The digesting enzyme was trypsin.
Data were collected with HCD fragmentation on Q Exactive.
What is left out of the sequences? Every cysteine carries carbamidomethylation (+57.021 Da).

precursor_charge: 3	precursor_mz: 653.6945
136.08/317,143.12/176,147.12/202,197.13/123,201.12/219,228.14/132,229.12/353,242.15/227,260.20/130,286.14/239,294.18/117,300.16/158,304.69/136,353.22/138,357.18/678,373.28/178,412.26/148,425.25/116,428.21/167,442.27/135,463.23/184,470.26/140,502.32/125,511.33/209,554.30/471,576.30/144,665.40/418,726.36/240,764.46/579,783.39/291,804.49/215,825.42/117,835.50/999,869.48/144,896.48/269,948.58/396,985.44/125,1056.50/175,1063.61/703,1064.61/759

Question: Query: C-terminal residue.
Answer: That is lysine (K).

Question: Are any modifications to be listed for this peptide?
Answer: No modification to report.

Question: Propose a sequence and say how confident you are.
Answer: VQALVPPVVACVGDPFYK
Est. probability: 0.98
Competing matches: none found

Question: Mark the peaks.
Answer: {"136.08": "imm. Y", "147.12": "y1", "228.14": "b2", "412.26": "b4", "511.33": "b5", "554.30": "y4", "726.36": "y6", "825.42": "y7", "985.44": "y8", "1056.50": "y9"}

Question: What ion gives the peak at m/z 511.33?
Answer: You are looking at b5 at m/z 511.33, which corresponds to the first 5 residues (VQALV), charge 1+.

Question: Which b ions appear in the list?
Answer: b2, b4 and b5.

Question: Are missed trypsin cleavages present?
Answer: There are none.